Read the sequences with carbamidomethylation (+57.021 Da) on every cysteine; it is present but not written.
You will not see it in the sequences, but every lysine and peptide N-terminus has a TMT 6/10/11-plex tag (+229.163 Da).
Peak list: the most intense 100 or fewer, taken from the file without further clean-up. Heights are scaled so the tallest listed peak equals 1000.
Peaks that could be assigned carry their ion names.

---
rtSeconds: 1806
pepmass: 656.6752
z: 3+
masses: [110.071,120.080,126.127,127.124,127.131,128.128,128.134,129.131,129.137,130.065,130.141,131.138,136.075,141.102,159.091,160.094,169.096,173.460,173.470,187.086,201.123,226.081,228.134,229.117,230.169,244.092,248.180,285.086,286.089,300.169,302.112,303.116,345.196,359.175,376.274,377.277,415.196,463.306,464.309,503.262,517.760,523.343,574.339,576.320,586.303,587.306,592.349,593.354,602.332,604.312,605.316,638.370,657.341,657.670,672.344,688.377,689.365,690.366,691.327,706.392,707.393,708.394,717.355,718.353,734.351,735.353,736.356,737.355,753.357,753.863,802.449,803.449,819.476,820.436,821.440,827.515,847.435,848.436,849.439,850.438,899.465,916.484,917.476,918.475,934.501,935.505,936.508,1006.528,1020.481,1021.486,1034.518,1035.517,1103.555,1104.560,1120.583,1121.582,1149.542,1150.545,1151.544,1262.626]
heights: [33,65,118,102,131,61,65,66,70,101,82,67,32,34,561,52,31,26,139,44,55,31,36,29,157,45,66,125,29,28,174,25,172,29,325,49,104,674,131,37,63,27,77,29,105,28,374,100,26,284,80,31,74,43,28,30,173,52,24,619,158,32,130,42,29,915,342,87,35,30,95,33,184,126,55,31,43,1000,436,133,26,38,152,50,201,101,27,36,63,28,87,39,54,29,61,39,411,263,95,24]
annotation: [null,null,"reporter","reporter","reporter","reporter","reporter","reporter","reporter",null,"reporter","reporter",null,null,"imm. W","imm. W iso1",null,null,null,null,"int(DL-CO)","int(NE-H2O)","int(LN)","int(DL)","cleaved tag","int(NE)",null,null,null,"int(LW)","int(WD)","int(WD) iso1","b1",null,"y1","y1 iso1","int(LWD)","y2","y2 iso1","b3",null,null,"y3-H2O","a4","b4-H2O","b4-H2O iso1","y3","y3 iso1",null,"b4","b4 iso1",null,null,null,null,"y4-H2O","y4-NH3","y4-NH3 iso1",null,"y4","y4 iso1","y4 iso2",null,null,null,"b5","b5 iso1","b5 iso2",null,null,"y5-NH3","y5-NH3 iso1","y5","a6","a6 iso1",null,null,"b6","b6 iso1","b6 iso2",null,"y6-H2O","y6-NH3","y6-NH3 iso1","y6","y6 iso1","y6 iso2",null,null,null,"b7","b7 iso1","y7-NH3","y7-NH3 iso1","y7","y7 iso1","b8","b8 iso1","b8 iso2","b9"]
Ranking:
1) DGTTMLWDLNESK | firm, 99%
Modified residues: only the fixed ones
Formula: C80[13C]8H140N18[15N]2O28S
Theoretical neutral mass: 1967.0076 Da
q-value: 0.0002
Stretches of unproven order: G2-T3

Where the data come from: Origin (species): Thermochaetoides thermophila. The sample: strain: CGMCC 3.17990; material: mycelium; medium: CCM medium; time: 3 days growth; temperature: 30, 50 and 55 °C mixed in one TMT set; fraction: 14. Digestion was done with trypsin. Acquisition: HCD on Q Exactive Plus.